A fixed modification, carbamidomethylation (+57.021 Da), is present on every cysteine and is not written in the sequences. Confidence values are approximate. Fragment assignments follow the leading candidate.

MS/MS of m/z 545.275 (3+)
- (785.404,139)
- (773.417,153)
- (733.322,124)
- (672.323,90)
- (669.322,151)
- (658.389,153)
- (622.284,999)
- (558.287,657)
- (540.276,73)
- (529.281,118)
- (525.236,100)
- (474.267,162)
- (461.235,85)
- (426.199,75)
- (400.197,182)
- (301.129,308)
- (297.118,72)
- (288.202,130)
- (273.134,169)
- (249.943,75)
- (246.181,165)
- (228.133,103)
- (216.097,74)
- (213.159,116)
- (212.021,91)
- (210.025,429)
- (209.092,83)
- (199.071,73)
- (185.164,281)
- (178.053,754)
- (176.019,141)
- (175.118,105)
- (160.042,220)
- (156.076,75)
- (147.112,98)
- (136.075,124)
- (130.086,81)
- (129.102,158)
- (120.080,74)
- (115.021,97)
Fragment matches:
147.112  y1
525.236  y5
622.284  y6
213.159  b2
558.287  b5
672.323  b7
785.404  b8
129.102  y1-H2O
130.086  y1-NH3
461.235  y5-CH4SO
733.322  y7-NH3
540.276  b5-H2O
185.164  a2
228.133  internal-GGL
Plausible peptides:
1. LVESEGGLVQPGSSM[Oxidation]K, probability 0.90
Monoisotopic mass: 1632.8029 Da
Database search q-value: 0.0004
From protein: Immunoglobulin heavy variable 5-16 (Ighv5-16, A0A0B4J1P4)
Protein positions: 23-38
Organism: Mus musculus

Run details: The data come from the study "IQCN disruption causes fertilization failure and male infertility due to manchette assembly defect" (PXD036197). Sample from Mus musculus. Sample conditions: strain: C57BL/6J; material: testis; time: 8 weeks of age; extract: calmodulin immunoprecipitation eluate. Protein digestion was performed with trypsin. Source instrument: Q Exactive HF. Charge deconvolution was applied to those fragments whose charge was readable.